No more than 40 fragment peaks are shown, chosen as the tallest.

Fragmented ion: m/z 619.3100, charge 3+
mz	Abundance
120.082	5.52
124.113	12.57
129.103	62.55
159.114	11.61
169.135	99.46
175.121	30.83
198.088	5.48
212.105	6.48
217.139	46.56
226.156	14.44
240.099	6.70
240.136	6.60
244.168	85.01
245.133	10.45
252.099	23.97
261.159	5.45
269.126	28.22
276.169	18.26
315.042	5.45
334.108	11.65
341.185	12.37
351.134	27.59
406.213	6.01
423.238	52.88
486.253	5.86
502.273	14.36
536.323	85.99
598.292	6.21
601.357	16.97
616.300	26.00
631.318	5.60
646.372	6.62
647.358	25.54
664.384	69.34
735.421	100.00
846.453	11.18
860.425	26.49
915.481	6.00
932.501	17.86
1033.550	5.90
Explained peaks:
y1	175.12
y2	276.17
y3	423.24
y4	536.32
y5	664.38
y6	735.42
b2	245.13
b4	502.27
b5	631.32
y3-NH3	406.21
y5-H2O	646.37
y5-NH3	647.36
y7-NH3	846.45
y8-H2O	932.50
y9-CH4SO	1033.55
a2	217.14
immonium F	120.08
Ranking:
1. LMKEEQM(+15.99)SQAQLFTR 0.99
Modified residues: oxidation on M7 | Precursor error: +6.1 ppm | Protein match: Acyl-coenzyme A thioesterase THEM4 (THEM4, Q5T1C6) | Measured neutral mass: 1854.908 Da | Stretches of unproven order: L1-M2, K3-E4, Q6-Q9

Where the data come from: Sample organism: Homo sapiens. Proteolytic enzyme: trypsin. Method used for fragmentation: HCD.